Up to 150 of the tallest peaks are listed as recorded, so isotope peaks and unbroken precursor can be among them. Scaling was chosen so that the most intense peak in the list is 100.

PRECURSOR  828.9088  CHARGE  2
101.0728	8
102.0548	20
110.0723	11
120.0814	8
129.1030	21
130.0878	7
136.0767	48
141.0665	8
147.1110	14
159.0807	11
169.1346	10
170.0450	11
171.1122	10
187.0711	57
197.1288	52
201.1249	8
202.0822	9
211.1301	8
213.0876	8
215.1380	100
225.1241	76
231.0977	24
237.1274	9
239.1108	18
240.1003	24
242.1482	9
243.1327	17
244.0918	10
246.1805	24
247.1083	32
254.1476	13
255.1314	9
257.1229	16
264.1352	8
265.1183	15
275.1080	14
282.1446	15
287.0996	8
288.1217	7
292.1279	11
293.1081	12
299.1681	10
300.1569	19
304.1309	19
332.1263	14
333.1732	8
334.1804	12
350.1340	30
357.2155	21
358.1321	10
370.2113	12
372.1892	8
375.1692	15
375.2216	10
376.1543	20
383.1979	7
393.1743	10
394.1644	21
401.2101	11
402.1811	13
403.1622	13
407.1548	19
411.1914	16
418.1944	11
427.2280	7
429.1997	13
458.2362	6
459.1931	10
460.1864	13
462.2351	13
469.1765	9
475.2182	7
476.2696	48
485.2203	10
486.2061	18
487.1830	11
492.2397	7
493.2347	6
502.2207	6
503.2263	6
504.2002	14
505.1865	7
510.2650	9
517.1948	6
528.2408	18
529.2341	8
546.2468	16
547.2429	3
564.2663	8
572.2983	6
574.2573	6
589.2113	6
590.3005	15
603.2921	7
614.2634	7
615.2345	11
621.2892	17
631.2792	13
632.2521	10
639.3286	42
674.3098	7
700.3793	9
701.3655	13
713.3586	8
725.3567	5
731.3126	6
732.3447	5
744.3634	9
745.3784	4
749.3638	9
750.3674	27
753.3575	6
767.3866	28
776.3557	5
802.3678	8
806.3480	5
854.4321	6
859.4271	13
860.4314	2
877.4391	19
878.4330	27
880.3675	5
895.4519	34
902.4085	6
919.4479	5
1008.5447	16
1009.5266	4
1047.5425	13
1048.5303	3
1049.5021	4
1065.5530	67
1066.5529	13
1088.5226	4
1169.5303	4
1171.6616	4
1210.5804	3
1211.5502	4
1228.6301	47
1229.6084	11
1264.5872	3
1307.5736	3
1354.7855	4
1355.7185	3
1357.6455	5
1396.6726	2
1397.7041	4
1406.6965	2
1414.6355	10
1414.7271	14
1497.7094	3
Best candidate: ELGEYGLQQYTEVK
Confidence in the match: 99%
Modifications: none
Formula: C74H113N17O26
Calculated mass: 1655.8043 Da
Cleavages seen: 12 of 13
Labelled peaks:
| m/z | ion |
|---|---|
| 147.1110 | y1 |
| 246.1805 | y2 |
| 375.2216 | y3 |
| 476.2696 | y4 |
| 639.3286 | y5 |
| 767.3866 | y6 |
| 895.4519 | y7 |
| 1008.5447 | y8 |
| 1065.5530 | y9 |
| 1228.6301 | y10 |
| 1357.6455 | y11 |
| 243.1327 | b2 |
| 300.1569 | b3 |
| 429.1997 | b4 |
| 129.1030 | y1-H2O |
| 130.0878 | y1-NH3 |
| 357.2155 | y3-H2O |
| 750.3674 | y6-NH3 |
| 877.4391 | y7-H2O |
| 878.4330 | y7-NH3 |
| 1047.5425 | y9-H2O |
| 1048.5303 | y9-NH3 |
| 1396.6726 | y12-H2O |
| 225.1241 | b2-H2O |
| 282.1446 | b3-H2O |
| 411.1914 | b4-H2O |
| 574.2573 | b5-H2O |
| 631.2792 | b6-H2O |
| 744.3634 | b7-H2O |
| 1264.5872 | b11-H2O |
| 102.0548 | a1 |
| 215.1380 | a2 |
| 171.1122 | internal LG |
| 187.0711 | internal GE |
| 213.0876 | internal TE-H2O |
| 231.0977 | internal TE |
| 242.1482 | internal LQ |
| 247.1083 | internal YT-H2O |
| 257.1229 | internal QQ |
| 264.1352 | internal QY-CO |
| 265.1183 | internal YT |
| 292.1279 | internal QY |
| 299.1681 | internal GLQ |
| 350.1340 | internal GEY |
| 393.1743 | internal QYT |
| 407.1548 | internal GEYG |
| 427.2280 | internal GLQQ |
| 462.2351 | internal YGLQ |
| 136.0767 | immonium Y |
| 1066.5529 | y9 iso1 |

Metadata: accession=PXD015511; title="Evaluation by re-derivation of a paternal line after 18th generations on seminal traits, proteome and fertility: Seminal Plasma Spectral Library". The sample was prepared from Oryctolagus cuniculus. The study asks whether 18 generations of selection for daily weight gain in a paternal rabbit line changed semen traits, the seminal plasma and sperm proteome, and fertility, by comparing two groups re-derived from vitrified embryos. These runs form a spectral library: a pool of seminal plasma from both groups, split into gel slices and run in data-dependent mode to support later SWATH quantification. Sample details: strain: paternal line R; material: seminal plasma; extract: 1D SDS-PAGE gel slices, in-gel trypsin digest. The peptides come from proteins digested with trypsin. The mass spectrometer was TripleTOF 5600.